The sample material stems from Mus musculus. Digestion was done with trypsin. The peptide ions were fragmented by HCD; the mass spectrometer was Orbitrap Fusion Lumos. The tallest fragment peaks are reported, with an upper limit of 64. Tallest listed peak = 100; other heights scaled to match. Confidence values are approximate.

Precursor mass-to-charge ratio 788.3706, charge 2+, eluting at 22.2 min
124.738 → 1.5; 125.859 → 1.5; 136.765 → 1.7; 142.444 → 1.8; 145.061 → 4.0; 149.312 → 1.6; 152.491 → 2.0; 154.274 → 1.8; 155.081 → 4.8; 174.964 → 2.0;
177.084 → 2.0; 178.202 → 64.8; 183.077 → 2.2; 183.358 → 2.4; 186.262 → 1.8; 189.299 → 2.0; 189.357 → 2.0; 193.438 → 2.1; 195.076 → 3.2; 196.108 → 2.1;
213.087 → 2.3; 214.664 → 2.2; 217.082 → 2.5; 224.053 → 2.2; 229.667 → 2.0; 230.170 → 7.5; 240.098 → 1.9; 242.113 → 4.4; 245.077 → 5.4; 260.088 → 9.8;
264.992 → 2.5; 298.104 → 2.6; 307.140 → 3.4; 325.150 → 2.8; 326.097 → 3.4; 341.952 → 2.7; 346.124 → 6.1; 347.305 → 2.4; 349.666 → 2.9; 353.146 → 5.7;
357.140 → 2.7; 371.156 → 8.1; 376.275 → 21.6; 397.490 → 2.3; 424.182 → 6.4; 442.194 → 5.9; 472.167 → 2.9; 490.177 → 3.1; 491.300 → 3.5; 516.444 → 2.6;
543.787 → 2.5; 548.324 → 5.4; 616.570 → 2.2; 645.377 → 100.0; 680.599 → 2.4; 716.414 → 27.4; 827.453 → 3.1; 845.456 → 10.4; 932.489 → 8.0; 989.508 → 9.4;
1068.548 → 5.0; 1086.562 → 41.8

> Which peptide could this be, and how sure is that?
* SGDETPGSEAPGDK[TMT6plex], probability 0.99

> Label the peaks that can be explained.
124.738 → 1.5 none; 125.859 → 1.5 none; 136.765 → 1.7 none; 142.444 → 1.8 none; 145.061 → 4.0 b2+; 149.312 → 1.6 none; 152.491 → 2.0 none; 154.274 → 1.8 none; 155.081 → 4.8 PG internal; 174.964 → 2.0 none;
177.084 → 2.0 none; 178.202 → 64.8 none; 183.077 → 2.2 none; 183.358 → 2.4 none; 186.262 → 1.8 none; 189.299 → 2.0 none; 189.357 → 2.0 none; 193.438 → 2.1 none; 195.076 → 3.2 none; 196.108 → 2.1 none;
213.087 → 2.3 none; 214.664 → 2.2 none; 217.082 → 2.5 SE internal; 224.053 → 2.2 none; 229.667 → 2.0 none; 230.170 → 7.5 cleaved tag; 240.098 → 1.9 none; 242.113 → 4.4 PGS internal; 245.077 → 5.4 DE internal; 260.088 → 9.8 b3+;
264.992 → 2.5 none; 298.104 → 2.6 none; 307.140 → 3.4 none; 325.150 → 2.8 none; 326.097 → 3.4 none; 341.952 → 2.7 none; 346.124 → 6.1 DET internal; 347.305 → 2.4 none; 349.666 → 2.9 none; 353.146 → 5.7 none;
357.140 → 2.7 none; 371.156 → 8.1 PGSE internal; 376.275 → 21.6 y1+; 397.490 → 2.3 none; 424.182 → 6.4 none; 442.194 → 5.9 PGSEA internal; 472.167 → 2.9 b5-H2O+; 490.177 → 3.1 b5+; 491.300 → 3.5 y2+; 516.444 → 2.6 none;
543.787 → 2.5 y9++; 548.324 → 5.4 y3+; 616.570 → 2.2 none; 645.377 → 100.0 y4+; 680.599 → 2.4 none; 716.414 → 27.4 y5+; 827.453 → 3.1 y6-H2O+; 845.456 → 10.4 y6+; 932.489 → 8.0 y7+; 989.508 → 9.4 y8+;
1068.548 → 5.0 y9-H2O+; 1086.562 → 41.8 y9+

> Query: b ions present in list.
b2, b3 and b5.

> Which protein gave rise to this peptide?
Heterogeneous nuclear ribonucleoprotein U-like protein 2 (Hnrnpul2, Q00PI9), residues 159 to 172 (other genes whose proteins hold it: 2).

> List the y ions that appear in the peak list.
y1, y2, y3, y4, y5, y6, y7, y8 and y9.

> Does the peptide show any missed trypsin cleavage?
No missed cleavages.